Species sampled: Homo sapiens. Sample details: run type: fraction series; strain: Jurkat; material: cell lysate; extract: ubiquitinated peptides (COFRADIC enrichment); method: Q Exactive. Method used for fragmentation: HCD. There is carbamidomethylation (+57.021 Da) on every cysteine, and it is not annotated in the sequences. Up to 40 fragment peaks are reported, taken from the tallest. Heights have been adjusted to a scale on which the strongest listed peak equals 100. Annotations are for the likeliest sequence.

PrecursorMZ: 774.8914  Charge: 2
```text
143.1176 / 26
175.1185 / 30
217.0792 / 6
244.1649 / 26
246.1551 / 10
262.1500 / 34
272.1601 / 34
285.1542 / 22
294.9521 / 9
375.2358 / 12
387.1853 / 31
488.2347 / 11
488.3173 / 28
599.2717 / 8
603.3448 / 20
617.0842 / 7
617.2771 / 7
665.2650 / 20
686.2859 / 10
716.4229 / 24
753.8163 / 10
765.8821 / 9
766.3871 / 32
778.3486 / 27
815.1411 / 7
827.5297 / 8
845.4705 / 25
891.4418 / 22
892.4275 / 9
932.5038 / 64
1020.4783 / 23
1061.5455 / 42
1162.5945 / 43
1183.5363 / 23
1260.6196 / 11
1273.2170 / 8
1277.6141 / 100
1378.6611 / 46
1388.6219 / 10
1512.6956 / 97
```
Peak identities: 175.1185: y1 +R; 262.1500: y2 +S; 375.2358: y3 +I; 488.3173: y4 +L; 603.3448: y5 +D; 716.4229: y6 +L; 845.4705: y7 +E; 932.5038: y8 +S; 1061.5455: y9 +E; 1162.5945: y10 +T; 1277.6141: y11 +D; 1378.6611: y12 +T; 272.1601: b2 +[+42.0106]-KT; 387.1853: b3 +D; 488.2347: b4 +T; 617.2771: b5 +E; 599.2717: b5-18; 143.1176: a1; 244.1649: a2; 765.8821: p-18(2+); 217.0792: internal-TD
Best hit: [+42.0106]-KTDTESELDLISR
Confidence in the match: near certain, 99%
Molecular formula: C64H109N17O27 | Error: +0.2 ppm | Order taken from the database: none